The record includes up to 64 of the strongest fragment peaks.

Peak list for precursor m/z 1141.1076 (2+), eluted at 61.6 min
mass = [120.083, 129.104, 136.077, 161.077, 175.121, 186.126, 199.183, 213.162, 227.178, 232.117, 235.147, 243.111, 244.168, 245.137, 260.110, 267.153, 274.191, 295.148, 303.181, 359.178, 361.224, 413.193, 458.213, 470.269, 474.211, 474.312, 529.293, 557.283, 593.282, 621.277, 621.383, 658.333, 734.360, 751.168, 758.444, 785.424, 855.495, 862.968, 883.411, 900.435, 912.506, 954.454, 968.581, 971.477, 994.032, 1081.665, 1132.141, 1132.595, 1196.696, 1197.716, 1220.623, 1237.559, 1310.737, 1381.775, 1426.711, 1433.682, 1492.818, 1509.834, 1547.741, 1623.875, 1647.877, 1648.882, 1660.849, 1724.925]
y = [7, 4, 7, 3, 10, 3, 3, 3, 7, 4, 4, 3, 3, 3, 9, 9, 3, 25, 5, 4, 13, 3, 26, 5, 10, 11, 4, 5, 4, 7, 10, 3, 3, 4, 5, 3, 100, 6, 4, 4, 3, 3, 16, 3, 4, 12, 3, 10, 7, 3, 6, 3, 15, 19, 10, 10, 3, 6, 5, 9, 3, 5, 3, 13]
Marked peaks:
- 120.083: imm. F
- 136.077: imm. Y
- 175.121: y1+
- 199.183: int LL-CO
- 227.178: int LL
- 243.111: int NQ
- 267.153: a2+
- 274.191: y2+
- 295.148: b2+
- 361.224: y3+
- 458.213: b3+
- 474.312: y4+
- 557.283: b4+
- 621.383: y5+
- 658.333: b5+
- 758.444: y6+
- 855.495: y7+
- 862.968: y15++
- 883.411: b7-NH3+
- 900.435: b7+
- 912.506: y16++
- 954.454: b8-NH3+
- 968.581: y8+
- 971.477: b8+
- 994.032: y17++
- 1081.665: y9+
- 1132.595: parent-NH3++
- 1196.696: y10+
- 1310.737: y11+
- 1381.775: y12+
- 1426.711: b12+
- 1492.818: y13-NH3+
- 1509.834: y13+
- 1623.875: y14+
- 1724.925: y15+
Best candidate: FFYVTNQANDLLPHFLSVR (secure)
PTMs: none; Chemical formula: C108H157N27O28; Precursor mass error: +13.8 ppm; Intensity explained: 75%; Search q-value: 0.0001; Source protein: Glycine--tRNA ligase beta subunit (glyS, A0ABM9UZX7); Position in protein: 285-303; Species: Leuconostoc gasicomitatum; Neutral mass: 2280.201 Da; Stretches of unproven order: none

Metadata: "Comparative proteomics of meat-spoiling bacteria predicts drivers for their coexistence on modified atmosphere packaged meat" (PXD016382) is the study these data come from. Experimental condition: material: bacterial cells; medium: meat simulation medium; time: exponential growth phase. Digested with trypsin. Spectra were acquired by HCD fragmentation; the instrument was Q Exactive HF-X.